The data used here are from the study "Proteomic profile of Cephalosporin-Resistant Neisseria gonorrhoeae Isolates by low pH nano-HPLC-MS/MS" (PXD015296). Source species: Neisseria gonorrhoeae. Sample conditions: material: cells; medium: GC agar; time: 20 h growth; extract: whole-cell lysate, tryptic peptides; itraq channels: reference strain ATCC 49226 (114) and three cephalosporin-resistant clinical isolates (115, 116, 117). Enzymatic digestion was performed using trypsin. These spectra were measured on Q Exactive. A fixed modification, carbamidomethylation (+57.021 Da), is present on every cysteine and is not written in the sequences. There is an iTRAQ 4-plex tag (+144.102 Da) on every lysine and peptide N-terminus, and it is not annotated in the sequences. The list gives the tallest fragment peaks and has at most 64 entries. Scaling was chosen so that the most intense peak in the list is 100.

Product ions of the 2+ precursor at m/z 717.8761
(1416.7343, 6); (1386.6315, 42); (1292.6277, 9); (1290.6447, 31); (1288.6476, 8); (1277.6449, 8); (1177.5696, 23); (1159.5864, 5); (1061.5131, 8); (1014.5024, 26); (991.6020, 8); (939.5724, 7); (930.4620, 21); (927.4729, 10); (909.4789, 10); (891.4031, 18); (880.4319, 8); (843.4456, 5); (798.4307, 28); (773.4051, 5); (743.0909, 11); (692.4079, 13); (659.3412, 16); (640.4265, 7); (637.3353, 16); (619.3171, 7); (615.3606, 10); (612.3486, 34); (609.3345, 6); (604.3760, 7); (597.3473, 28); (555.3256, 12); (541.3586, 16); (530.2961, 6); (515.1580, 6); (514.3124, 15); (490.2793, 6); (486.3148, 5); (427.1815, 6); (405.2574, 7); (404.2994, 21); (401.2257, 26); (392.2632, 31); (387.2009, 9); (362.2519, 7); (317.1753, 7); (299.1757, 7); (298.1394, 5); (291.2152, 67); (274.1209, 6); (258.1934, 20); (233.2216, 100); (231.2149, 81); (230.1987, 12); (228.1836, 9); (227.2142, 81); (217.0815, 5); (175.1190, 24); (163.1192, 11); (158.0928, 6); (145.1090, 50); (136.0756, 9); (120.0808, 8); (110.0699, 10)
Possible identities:
  LYSEWGYTK | high, 99%
Mods: only the fixed ones
Formula: C63[13C]6H99N13[15N]2O18
Monoisotopic mass: 1433.7435 Da
Precursor mass error: -4.0 ppm
Matched intensity: 32%
Bonds covered: 8 of 8
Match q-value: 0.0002
Measured neutral mass: 1433.738 Da
Residues whose order the peaks leave open: none
Peak assignments: immonium Y at 136.0756; tag ion at 145.1090; a1 at 230.1987; b1 at 258.1934; y1 at 291.2152; y2 at 392.2632; b3-H2O at 490.2793; y3 at 555.3256; a4 at 609.3345; y4 at 612.3486; b4-H2O at 619.3171; b4 at 637.3353; y5 at 798.4307; b6 at 880.4319; y6 at 927.4729; y7 at 1014.5024; y8 at 1177.5696